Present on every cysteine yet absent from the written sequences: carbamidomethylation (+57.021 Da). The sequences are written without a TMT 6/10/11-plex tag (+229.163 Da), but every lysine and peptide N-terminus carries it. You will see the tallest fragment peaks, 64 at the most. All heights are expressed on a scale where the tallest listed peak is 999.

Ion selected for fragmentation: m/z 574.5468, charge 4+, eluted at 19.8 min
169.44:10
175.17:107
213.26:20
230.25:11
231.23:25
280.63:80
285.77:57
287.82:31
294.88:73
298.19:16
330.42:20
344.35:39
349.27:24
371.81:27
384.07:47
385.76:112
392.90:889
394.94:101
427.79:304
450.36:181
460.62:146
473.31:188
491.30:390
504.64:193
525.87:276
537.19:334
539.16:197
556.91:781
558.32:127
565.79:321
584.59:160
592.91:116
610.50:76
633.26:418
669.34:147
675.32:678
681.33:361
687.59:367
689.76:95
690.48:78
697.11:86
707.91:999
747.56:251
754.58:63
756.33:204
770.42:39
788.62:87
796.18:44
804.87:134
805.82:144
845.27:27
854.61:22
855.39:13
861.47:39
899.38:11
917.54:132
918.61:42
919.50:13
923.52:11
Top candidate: SSSPVTELASRS[+79.9663]PIRQDR
Assignment confidence: 0.90
Not ruled out: SSSPVTELAS[+79.9663]RSPIRQDR [0.10]
Precursor mass error: -0.1 ppm | Share of listed intensity explained: 48% | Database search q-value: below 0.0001 | Protein: Serine/arginine repetitive matrix protein 2 (SRRM2, Q9UQ35) | Measured neutral mass: 2294.158 Da | Stretches of unproven order: S1-S3, P4-V5, A9-S12, P13-I14, R15-D17
Fragment annotation for the leading candidate:
y1 +R	175.17
y4 2+ +RQD	287.82
y6 2+ +PI	392.90
y10 2+	633.26
y11 2+ +L	689.76
y11 3+	460.62
y12 2+ +E	754.58
y13 3+ +T	537.19
b3 +SSS	491.30
b6 +PVT	788.62
b6 2+	394.94
b7 +E	917.54
b14 2+	861.47
y10-H3PO4 2+	584.59
y14-H3PO4 2+	805.82
b3-H2O	473.31
b6-H2O	770.42
b12-H2O 2+	747.56
b17-H3PO4 3+	675.32
y5 or b5	687.59
y13 2+ or b13 2+	804.87
b7 iso1	918.61

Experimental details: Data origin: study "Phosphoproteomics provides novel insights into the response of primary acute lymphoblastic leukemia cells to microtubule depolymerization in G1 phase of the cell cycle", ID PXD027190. Organism of origin: Homo sapiens. Digested with trypsin. Acquired on Orbitrap Fusion Lumos. Fragment m/z values are accurate only to about 0.5.